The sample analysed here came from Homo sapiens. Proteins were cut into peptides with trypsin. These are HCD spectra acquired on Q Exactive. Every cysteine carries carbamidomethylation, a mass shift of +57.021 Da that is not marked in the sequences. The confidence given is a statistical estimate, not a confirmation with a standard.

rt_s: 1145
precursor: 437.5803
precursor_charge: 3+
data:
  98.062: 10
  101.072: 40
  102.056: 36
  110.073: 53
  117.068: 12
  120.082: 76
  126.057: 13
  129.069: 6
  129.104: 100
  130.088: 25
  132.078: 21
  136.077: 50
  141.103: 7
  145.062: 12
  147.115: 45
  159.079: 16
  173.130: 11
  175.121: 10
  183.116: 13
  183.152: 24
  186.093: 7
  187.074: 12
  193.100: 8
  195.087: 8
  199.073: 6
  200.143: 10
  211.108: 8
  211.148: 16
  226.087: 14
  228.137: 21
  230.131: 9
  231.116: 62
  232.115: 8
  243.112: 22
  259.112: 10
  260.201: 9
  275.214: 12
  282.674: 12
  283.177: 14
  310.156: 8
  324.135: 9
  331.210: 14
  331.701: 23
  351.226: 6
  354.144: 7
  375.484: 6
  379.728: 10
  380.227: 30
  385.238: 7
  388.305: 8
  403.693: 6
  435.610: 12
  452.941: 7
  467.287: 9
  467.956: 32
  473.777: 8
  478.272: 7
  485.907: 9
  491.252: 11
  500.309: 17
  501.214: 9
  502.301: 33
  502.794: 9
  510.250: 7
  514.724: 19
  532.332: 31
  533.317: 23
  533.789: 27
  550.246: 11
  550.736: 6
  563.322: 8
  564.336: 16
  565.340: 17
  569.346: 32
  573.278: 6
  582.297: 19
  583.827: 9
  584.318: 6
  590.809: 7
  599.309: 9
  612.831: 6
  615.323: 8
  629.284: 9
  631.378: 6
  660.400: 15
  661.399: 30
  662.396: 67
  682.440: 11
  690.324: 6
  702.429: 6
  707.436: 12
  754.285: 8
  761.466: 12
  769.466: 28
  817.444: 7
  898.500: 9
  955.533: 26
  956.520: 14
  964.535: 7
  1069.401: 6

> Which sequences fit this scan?
- INQGESITHALK - 99%

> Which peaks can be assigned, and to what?
101.072 (imm. Q); 102.056 (imm. E); 110.073 (imm. H); 129.104 (y1-H2O); 130.088 (y1-NH3); 147.115 (y1); 200.143 (a2); 211.108 (b2-NH3); 228.137 (b2); 260.201 (y2); 385.238 (y7++); 478.272 (y9++); 533.789 (y10-NH3++); 569.346 (y5); 590.809 (y11-NH3++); 682.440 (y6); 769.466 (y7); 898.500 (y8); 955.533 (y9)

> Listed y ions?
y1, y2, y5, y6, y7, y8 and y9.

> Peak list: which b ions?
b2.